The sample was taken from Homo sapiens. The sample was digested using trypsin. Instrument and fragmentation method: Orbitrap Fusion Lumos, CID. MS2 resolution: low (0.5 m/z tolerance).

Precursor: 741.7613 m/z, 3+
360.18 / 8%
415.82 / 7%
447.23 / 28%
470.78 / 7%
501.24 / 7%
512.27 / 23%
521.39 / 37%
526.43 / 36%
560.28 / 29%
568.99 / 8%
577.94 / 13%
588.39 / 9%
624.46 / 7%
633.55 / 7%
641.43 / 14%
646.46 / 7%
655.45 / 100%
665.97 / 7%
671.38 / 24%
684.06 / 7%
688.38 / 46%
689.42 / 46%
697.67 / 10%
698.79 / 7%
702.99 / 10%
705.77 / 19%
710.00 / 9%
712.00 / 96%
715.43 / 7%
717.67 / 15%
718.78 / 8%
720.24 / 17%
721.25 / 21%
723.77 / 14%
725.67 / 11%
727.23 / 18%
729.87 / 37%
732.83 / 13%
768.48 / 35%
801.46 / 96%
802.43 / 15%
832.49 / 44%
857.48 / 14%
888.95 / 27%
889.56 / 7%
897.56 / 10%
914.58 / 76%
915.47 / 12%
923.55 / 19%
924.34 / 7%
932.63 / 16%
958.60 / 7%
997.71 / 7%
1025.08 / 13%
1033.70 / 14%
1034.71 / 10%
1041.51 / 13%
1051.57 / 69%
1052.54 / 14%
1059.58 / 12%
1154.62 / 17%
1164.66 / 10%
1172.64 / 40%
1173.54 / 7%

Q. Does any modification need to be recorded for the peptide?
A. Yes (a TMT 6/10/11-plex tag on the N-terminus).

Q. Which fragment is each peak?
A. y3 +GQR (360.18), y4 +S (447.23), y5 +L (560.28), y6 +Q (688.38), y7 +L (801.46), y8 +L (914.58), y9 +H (1051.57), y9^2 (526.43), y10 +L (1164.66), y11^2 +T (633.55), y12^2 +T (684.06), b3 +[TMT6plex]-SLA (501.24), b4 +S (588.39), b5 +T (689.42), b7 +PA (857.48), b8 +T (958.60), b9 +T (1059.58), b10 +L (1172.64), b11^2 +H (655.45), b12^2 +L (712.00), b14^2 +LQ (832.49), b16^2 +LS (932.63), b18^2 +GQ (1025.08), y11-18^2 (624.46), b9-18^2 (521.39), b10-18 (1154.62), b10-18^2 (577.94), b11-18^2 (646.46), b12-18^2 (702.99), b16-18^2 (923.55), b5-18 or y6-17 (671.38), y17^2 or y8-17 (897.56), y7+i (802.43), y8+i (915.47), y9+i (1052.54), b10+i (1173.54)

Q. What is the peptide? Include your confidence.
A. [TMT6plex]-SLASTPATTLHLLQLSGQR (99%)

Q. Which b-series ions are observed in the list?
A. b3, b4, b5, b7, b8, b9, b10, b11, b12, b14, b16 and b18.

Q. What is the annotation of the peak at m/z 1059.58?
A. The ion b9 accounts for m/z 1059.58: the first 9 residues (SLASTPATT), charge 1+.

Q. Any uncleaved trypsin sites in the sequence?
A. No missed sites.